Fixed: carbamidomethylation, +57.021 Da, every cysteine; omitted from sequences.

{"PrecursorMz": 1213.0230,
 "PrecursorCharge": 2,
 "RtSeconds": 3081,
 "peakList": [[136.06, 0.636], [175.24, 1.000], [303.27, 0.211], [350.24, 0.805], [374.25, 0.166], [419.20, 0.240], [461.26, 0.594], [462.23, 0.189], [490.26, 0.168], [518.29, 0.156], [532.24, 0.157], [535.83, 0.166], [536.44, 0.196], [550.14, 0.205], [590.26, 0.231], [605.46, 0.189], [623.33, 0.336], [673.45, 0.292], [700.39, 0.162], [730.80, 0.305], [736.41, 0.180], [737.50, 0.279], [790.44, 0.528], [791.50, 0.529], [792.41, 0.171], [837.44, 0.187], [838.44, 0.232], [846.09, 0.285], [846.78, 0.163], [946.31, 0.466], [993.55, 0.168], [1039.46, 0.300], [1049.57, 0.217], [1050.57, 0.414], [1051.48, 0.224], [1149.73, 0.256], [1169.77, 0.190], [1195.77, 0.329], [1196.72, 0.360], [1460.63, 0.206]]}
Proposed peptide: ADYADSLTEN(deam)GTHGSDSLESAQR, probability 80%; ADYADSLTENGTHGSDSLESAQ(deam)R, probability 5%
The doubt is over which residue is modified.
Measured neutral mass: 2424.031 Da
Ions assigned (top candidate):
- imm. Y, 136.06
- y1, 175.24
- y2, 303.27
- b3, 350.24
- y3, 374.25
- y4, 461.26
- y4 13C, 462.23
- b5-H2O, 518.29
- b5, 536.44
- y5, 590.26
- b6, 623.33
- y14++, 730.80
- b7, 736.41
- y7, 790.44
- b8, 837.44
- y10, 1049.57

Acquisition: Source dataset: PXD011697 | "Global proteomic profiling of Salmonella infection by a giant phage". The sample was obtained from Salmonella phage SPN3US. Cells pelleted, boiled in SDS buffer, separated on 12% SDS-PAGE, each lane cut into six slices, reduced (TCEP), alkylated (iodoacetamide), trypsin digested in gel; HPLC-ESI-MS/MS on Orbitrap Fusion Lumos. Sample conditions: material: cells; medium: M9CA medium with glucose. The protease used was trypsin. MS used: Orbitrap Fusion Lumos. The fragment scans are low resolution (about ±0.5 m/z).